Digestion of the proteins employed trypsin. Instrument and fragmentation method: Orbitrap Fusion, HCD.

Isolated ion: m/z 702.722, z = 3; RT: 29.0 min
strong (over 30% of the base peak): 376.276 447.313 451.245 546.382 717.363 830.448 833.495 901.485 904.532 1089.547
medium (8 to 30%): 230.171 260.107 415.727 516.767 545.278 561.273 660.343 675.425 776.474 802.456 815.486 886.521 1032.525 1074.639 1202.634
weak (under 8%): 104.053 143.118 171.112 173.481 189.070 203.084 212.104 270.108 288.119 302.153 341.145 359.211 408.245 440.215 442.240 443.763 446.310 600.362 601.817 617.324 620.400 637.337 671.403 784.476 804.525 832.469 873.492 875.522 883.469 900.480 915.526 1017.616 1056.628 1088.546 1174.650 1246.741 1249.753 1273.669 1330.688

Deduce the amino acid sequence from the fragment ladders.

For the precursor at m/z 702.722 in charge state 3+, the neutral mass is 2105.144 Da.

y ladder from the C-terminus, baseline water + proton = 19.018:
y1 376.276: +357.258 = K(+229.16)
y2 447.313: +71.037 = A
y3 546.382: +99.069 = V
y4 675.425: +129.043 = E
y5 776.474: +101.049 = T
y6 833.495: +57.021 = G
y7 904.532: +71.037 = A
y8 1017.616: +113.084 = L/I
y9 1074.639: +57.023 = G
Subtracting the last y ion from MH+: 1031.51 = an unassigned stretch

b series | from N-terminus | start H+ (1.007):
b1 359.211: +358.204 = E with the terminal +229.16
b3 561.273: +202.062 = possibly A + M, or D + S
b4 660.343: +99.070 = V
b5 717.363: +57.020 = G
b6 830.448: +113.085 = L/I
b7 901.485: +71.037 = A
b8 1032.525: +131.040 = M
b9 1089.547: +57.022 = G
b10 1202.634: +113.087 = L/I
b11 1273.669: +71.035 = A
b12 1330.688: +57.019 = G

Sequence with mass gaps: [+229.1629]-E[202.062]VGLAMGLAGTEVAK[+229.1629]. Leu and Ile weigh the same, so both are written L.

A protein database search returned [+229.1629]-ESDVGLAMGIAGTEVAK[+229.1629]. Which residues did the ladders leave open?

202.062: SD, 202.059 by calculation
Peptide mass: 2105.144 Da (calculated).

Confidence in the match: 99%
Annotation:
mz,ion
104.053,imm M
143.118,internal GL-CO
171.112,internal GL
189.070,internal MG
203.084,internal AM
230.171,tag ion
260.107,internal AMG
270.108,internal GTE-H2O
288.119,internal GTE
302.153,internal MGI
359.211,b1
376.276,y1
408.245,y6-H2O^2+
443.763,y7-H2O^2+
447.313,y2
546.382,y3
561.273,b3
660.343,b4
675.425,y4
717.363,b5
776.474,y5
802.456,a6
815.486,y6-H2O
830.448,b6
833.495,y6
873.492,a7
883.469,b7-H2O
886.521,y7-H2O
901.485,b7
904.532,y7
1017.616,y8
1032.525,b8
1056.628,y9-H2O
1074.639,y9
1089.547,b9
1202.634,b10
1273.669,b11
1330.688,b12